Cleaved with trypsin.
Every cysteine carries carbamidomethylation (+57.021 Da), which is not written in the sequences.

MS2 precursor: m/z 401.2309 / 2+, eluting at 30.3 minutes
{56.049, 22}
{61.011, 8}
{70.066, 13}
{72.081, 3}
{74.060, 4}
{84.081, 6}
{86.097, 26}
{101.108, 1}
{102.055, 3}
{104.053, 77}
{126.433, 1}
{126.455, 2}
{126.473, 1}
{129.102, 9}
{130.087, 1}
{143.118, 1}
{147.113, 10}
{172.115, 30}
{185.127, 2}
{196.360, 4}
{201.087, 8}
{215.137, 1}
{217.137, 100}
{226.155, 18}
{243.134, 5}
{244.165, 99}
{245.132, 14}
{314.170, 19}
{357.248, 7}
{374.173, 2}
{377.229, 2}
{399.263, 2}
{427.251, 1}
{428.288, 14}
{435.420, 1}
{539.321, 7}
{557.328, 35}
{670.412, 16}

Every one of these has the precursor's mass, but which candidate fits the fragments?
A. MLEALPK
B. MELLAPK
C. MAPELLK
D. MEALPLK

Result: A, MLEALPK. b and y ions matched: 8 for A, 5 for B, 2 for C and 3 for D.

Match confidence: 99%
Annotation: 147.113 y1, 244.165 y2, 357.248 y3, 428.288 y4, 557.328 y5, 670.412 y6, 245.132 b2, 374.173 b3, 129.102 y1-H2O, 130.087 y1-NH3, 226.155 y2-H2O, 539.321 y5-H2O, 217.137 a2, 185.127 int AL, 201.087 int EA, 215.137 int LE-CO, 243.134 int LE, 314.170 int LEA, 70.066 immonium P, 84.081 immonium K-NH3, 86.097 immonium L/I, 101.108 immonium K, 102.055 immonium E, 104.053 immonium M